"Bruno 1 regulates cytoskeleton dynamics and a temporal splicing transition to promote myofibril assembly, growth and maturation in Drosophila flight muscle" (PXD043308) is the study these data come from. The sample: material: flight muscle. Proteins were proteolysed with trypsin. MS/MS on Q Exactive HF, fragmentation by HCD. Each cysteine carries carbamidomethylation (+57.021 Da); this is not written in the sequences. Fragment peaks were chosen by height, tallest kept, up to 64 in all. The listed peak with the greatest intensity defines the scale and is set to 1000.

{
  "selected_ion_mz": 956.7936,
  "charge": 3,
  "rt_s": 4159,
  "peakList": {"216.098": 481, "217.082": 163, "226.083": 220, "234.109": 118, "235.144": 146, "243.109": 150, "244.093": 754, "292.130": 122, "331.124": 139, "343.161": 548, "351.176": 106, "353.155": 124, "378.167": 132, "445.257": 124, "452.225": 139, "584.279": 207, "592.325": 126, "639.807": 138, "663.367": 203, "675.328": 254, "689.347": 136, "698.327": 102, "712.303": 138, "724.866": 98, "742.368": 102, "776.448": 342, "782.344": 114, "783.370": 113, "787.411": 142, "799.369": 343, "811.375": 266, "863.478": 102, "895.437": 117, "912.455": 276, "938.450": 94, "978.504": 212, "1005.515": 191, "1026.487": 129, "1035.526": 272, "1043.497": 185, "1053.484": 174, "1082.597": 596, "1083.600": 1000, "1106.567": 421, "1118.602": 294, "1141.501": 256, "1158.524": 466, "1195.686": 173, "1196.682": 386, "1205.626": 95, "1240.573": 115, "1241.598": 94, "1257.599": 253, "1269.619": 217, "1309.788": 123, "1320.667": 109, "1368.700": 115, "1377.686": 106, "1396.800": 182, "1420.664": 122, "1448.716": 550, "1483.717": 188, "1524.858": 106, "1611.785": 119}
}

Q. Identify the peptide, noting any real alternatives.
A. NEVPPHIFAISDGAYVDMLTNHVNQS, confident

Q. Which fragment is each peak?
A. a2 (216.098) | y2-NH3 (217.082) | b2-H2O (226.083) | y2 (234.109) | int. NQ (243.109) | b2 (244.093) | int. GAY (292.130) | y3-NH3 (331.124) | b3 (343.161) | int. NHV (351.176) | int. TNH (353.155) | int. YVD (378.167) | int. PPHI (445.257) | int. TNHV (452.225) | y5 (584.279) | int. PPHIF (592.325) | int. PPHIFA (663.367) | b13(2+) (689.347) | y6 (698.327) | b14(2+) (724.866) | y7-NH3 (782.344) | b7 (787.411) | y7 (799.369) | y8-NH3 (895.437) | y8 (912.455) | b9 (1005.515) | y9 (1043.497) | b10 (1118.602) | y10-NH3 (1141.501) | y10 (1158.524) | b11 (1205.626) | y11-NH3 (1240.573) | y11 (1257.599) | b12 (1320.667) | b13 (1377.686) | y12 (1420.664) | b14 (1448.716) | b15 (1611.785)

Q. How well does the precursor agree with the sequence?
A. Calculation gives m/z 956.7922, hence an error of +1.4 ppm.

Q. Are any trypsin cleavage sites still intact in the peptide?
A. The peptide contains none.

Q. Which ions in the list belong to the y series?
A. y2, y5, y6, y7, y8, y9, y10, y11 and y12.

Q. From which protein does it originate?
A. Myosin heavy chain, muscle (Mhc, P05661), residues 149 to 174; it is shared, with other genes numbering 2.